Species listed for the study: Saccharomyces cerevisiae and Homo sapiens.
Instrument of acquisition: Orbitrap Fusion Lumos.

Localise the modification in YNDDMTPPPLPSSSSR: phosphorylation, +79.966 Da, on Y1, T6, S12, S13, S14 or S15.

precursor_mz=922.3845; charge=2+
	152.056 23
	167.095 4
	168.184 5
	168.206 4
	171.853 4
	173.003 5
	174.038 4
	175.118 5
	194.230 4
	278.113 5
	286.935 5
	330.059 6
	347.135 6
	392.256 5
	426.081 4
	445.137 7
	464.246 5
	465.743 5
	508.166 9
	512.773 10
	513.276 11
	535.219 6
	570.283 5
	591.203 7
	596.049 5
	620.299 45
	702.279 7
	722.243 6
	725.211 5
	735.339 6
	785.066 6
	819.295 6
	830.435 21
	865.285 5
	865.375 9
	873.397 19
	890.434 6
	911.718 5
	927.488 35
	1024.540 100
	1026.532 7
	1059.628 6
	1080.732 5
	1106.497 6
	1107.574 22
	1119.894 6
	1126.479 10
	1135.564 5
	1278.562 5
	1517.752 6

It is T6, and not Y1, that fits b2 at 278.113 and b4 at 508.166. On the basis of y6 at 620.299, y9 at 927.488 and y10 at 1024.540, the site that fits is T6, not S12. The assignment to T6 agrees with y6 at 620.299, y9 at 927.488 and y10 at 1024.540, while the assignment to S13 does not. The modified site is T6, giving YNDDMT[+79.9663]PPPLPSSSSR.

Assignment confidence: 99%
Ions assigned:
* 175.118 = y1
* 278.113 = b2
* 464.246 = y9 2+
* 508.166 = b4
* 512.773 = y10 2+
* 513.276 = y10 2+ iso1
* 620.299 = y6
* 722.243 = b6-H3PO4
* 819.295 = b7-H3PO4
* 830.435 = y8
* 873.397 = p-H3PO4 2+
* 927.488 = y9
* 1024.540 = y10
* 1107.574 = y11-H3PO4
* 1126.479 = b10-H3PO4